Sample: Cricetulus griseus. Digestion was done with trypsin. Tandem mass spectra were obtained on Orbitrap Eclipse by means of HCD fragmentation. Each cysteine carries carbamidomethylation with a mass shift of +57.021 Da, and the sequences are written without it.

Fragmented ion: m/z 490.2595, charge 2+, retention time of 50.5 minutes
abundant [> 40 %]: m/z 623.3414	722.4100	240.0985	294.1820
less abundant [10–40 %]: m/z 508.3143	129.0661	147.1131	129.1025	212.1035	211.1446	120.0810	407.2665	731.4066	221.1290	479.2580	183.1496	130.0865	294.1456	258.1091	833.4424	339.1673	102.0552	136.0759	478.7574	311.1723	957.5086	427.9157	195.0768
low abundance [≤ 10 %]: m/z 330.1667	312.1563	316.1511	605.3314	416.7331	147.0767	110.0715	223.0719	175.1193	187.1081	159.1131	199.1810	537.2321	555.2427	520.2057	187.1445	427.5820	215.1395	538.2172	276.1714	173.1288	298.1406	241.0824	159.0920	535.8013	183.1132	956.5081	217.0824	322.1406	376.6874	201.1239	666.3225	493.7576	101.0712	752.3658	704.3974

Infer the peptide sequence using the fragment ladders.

The uncharged mass of the precursor at m/z 490.2595 (2+) is 978.504 Da.

Reading from the C-terminal end, the y series starts at water plus a proton (19.018):
y1 147.1131: +128.0953 = K
y2 294.1820: +147.0689 = F
y3 407.2665: +113.0845 = L/I
y4 508.3143: +101.0478 = T
y5 623.3414: +115.0271 = D
y6 722.4100: +99.0686 = V
Between the last y ion and the whole peptide (MH+): 257.10 = a gap that fits A + W, or C(+57.02) + P, or E + Q (order open)

Combined: <257.10>VDTLFK. These steps give only the mass of each gap. Read L as L or I.

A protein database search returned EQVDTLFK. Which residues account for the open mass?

EQ accounts for the 257.10 gap (calc. 257.101).
Its calculated mass is 978.502 Da, and the precursor gives 978.504.

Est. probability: 0.99
Marked peaks: immonium Q at 101.0712, a1 at 102.0552, immonium F at 120.0810, y1-H2O at 129.1025, y1-NH3 at 130.0865, y1 at 147.1131, internal TL-CO at 187.1445, internal TL at 215.1395, internal DT at 217.0824, b2-H2O at 240.0985, b2-NH3 at 241.0824, b2 at 258.1091, y2-H2O at 276.1714, y2 at 294.1820, internal VDT-H2O at 298.1406, internal DTL-H2O at 312.1563, internal VDT at 316.1511, internal DTL at 330.1667, b3-H2O at 339.1673, y3 at 407.2665, y7-H2O(2+) at 416.7331, y4 at 508.3143, b5-H2O at 555.2427, y5-H2O at 605.3314, y5 at 623.3414, y6-H2O at 704.3974, y6 at 722.4100, y7-NH3 at 833.4424